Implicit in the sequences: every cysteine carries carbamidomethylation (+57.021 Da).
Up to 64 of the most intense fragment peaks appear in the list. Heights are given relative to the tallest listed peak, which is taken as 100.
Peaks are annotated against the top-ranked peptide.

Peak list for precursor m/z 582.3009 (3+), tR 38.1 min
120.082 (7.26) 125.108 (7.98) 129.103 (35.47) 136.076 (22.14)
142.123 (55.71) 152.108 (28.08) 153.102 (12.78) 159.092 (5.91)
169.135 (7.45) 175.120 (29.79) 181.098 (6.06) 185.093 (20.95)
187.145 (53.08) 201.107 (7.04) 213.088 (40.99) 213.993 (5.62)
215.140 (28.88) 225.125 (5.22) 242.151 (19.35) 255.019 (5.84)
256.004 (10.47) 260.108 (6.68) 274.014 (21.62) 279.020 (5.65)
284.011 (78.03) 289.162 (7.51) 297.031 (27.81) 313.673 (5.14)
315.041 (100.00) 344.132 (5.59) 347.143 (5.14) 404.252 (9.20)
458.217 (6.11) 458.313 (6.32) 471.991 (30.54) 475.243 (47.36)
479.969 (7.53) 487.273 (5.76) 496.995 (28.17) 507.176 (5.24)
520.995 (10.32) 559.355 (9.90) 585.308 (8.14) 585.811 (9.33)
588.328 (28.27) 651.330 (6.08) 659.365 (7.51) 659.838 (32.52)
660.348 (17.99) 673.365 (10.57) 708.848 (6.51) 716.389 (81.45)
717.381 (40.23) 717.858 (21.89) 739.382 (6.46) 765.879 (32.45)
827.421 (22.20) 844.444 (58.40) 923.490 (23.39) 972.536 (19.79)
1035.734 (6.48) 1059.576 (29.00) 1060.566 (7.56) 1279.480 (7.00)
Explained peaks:
- y1 +R, 175.120
- y2 +N, 289.162
- y3 +W, 475.243
- y4 +L, 588.328
- y5 +A, 659.365
- y6 +G, 716.389
- y7 +Q, 844.444
- y8 +K, 972.536
- y9 +S, 1059.576
- y11++ +MQ, 659.838
- y13++ +PD, 765.879
- b2 +LT, 215.140
- y3-NH3, 458.217
- y7-NH3, 827.421
- y10-H2O++, 585.308
- y10-NH3++, 585.811
- y11-NH3++, 651.330
- y12-NH3++, 708.848
- a2, 187.145
- GAL internal, 242.151
- MQS internal, 347.143
- immonium W, 159.092
Best hit: LTPDMQSKQGALWNR
Confidence: 99%
Modifications: none
Formula: C75H121N23O23S
Share of listed intensity explained: 41%
Source protein: VIP36-like protein (LMAN2L, Q9H0V9)
Position in protein: 87-101

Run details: The sample comes from Homo sapiens. Digest: trypsin. Fragmentation: HCD.